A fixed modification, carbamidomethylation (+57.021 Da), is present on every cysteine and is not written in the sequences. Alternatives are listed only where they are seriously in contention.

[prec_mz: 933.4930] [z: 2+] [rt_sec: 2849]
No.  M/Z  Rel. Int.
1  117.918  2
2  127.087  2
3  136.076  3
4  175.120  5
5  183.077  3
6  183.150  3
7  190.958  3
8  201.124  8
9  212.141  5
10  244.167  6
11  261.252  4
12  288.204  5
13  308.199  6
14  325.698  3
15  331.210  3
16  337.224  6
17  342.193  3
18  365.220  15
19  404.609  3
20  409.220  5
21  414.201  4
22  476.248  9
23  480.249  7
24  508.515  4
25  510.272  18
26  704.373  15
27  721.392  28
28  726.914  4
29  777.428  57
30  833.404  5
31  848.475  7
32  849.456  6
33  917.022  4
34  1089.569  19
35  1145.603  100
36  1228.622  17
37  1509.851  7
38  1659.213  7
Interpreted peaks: y1 (175.120), a2 (201.124), internal PPL (308.199), internal GPPL (365.220), y3 (409.220), b4 (414.201), y4 (510.272), b7-NH3 (704.373), b7 (721.392), y14 2+ (726.914), y7 (777.428), y8 (848.475), b11 (1089.569), y11 (1145.603)
Suggested sequence: DLQGPPLPEAAPGITSFR
Probability: 90%
Runners-up: none
Matched intensity: 71% | Taxon: Homo sapiens | Order taken from the database: D1-G4, P5-L7, P8-A10, P12-I14, S16-F17

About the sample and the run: Source organism: Homo sapiens. Fragmentation method: HCD.